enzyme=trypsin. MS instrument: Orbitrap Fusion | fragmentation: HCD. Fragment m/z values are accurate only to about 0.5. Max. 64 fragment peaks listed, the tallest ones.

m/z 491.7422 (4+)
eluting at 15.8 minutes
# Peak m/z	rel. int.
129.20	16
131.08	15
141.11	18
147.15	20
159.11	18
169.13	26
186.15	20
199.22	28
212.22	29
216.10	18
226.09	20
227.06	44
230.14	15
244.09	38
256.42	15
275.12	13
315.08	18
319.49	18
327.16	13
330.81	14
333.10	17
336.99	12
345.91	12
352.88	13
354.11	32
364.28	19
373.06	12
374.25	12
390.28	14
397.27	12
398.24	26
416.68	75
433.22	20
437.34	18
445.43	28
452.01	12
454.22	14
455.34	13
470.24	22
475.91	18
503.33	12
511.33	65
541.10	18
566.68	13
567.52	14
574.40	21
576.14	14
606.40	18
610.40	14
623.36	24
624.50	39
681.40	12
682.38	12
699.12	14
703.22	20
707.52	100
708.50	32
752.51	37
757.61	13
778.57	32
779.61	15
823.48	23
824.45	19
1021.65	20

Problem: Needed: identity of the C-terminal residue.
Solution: Lysine (K).

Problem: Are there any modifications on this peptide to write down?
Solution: No modifications to list.

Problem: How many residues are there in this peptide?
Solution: 18 residues.

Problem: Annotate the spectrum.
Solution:
| m/z | ion |
|---|---|
| 147.15 | y1 |
| 275.12 | y2 |
| 374.25 | y3 |
| 511.33 | y4 |
| 256.42 | y4++ |
| 610.40 | y5 |
| 707.52 | y6 |
| 778.57 | y7 |
| 1021.65 | y9 |
| 576.14 | y10++ |
| 624.50 | y11++ |
| 416.68 | y11+++ |
| 681.40 | y12++ |
| 186.15 | b2 |
| 129.20 | y1-H2O |
| 169.13 | b2-NH3 |
| 397.27 | b4-H2O |
| 398.24 | b4-NH3 |
| 708.50 | y6 13C |
| 779.61 | y7 13C |

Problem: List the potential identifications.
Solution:
- ANTQTSNPENEAPVHVQK (prob. 99%)